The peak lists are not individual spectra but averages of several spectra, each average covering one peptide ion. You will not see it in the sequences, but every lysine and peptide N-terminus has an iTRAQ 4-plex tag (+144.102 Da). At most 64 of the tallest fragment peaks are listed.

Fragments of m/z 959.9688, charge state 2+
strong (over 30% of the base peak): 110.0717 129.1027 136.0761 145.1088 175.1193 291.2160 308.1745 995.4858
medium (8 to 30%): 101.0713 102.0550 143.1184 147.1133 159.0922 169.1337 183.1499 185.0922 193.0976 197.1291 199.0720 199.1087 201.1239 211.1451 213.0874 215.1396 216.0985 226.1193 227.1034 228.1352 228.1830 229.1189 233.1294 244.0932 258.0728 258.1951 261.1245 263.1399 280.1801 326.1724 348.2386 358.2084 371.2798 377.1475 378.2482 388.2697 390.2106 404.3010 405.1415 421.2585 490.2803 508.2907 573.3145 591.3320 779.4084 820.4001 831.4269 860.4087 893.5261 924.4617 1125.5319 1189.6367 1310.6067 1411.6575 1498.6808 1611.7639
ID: YISTWESEFLESQR
Estimated confidence: 99%
Calculated monoisotopic mass: 1917.9230 Da | Share of listed intensity explained: 43%
Peak annotations:
175.1193  y1
390.2106  y3
779.4084  y6
995.4858  y8
1310.6067  y10
1411.6575  y11
1498.6808  y12
1611.7639  y13
308.1745  b1
421.2585  b2
508.2907  b3
924.4617  b6
490.2803  b3-18
591.3320  b4-18
280.1801  a1
101.0713  Imm-Q
102.0550  Imm-E
136.0761  Imm-Y
159.0922  Imm-W
145.1088  intact tag

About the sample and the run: The sample was sourced from Plasmodium falciparum. Fragmentation: HCD.